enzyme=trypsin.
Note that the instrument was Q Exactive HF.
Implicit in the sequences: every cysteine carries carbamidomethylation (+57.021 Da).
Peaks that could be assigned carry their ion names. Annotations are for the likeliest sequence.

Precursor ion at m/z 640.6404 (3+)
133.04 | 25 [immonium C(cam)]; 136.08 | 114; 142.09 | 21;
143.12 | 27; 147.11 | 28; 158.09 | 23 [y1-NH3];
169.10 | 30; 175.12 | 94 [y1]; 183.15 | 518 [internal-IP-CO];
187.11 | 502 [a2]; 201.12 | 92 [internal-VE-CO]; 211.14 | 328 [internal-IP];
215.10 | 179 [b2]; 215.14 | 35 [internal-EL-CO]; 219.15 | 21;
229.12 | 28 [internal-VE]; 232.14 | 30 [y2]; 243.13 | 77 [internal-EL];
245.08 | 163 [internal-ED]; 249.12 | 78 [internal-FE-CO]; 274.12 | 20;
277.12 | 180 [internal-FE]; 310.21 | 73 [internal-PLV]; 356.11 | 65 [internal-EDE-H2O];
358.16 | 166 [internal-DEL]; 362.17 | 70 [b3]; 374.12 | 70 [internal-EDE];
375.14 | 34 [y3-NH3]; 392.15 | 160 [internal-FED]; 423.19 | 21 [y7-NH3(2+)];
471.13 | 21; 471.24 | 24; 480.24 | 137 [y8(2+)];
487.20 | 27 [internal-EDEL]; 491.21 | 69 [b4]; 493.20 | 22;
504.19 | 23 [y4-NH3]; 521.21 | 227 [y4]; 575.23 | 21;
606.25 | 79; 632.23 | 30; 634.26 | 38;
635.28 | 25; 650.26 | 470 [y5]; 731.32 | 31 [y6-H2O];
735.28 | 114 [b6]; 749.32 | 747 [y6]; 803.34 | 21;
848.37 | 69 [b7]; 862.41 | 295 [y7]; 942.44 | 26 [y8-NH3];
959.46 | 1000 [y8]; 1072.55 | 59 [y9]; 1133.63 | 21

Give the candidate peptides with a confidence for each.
{"DVFEDELIPLVEECGR": 0.99}

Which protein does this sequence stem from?
RRM domain-containing protein (DPMN_042834, A0A9D4HZ43), residues 169 to 184.

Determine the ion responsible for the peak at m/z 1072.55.
The ion y9 accounts for m/z 1072.55: the last 9 residues (IPLVEECGR), charge 1+.